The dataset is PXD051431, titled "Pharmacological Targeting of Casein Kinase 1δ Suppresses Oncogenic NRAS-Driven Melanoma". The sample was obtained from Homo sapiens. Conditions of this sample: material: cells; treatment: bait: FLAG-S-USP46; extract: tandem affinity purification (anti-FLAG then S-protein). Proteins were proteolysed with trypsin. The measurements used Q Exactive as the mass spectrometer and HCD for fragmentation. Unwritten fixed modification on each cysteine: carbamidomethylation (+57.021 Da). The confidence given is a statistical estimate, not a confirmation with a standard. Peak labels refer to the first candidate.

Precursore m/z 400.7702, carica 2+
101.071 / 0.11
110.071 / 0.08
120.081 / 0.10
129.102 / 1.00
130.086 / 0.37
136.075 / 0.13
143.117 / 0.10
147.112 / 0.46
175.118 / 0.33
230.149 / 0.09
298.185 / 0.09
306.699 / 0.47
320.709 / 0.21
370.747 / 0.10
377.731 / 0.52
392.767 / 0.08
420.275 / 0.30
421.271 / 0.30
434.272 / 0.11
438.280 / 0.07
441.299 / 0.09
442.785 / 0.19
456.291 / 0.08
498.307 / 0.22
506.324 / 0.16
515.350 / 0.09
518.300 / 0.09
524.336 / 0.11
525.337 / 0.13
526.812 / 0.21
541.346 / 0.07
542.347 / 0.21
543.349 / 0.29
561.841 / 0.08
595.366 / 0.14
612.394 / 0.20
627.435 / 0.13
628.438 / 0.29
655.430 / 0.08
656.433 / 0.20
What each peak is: none made
Sequence: no peptide assigned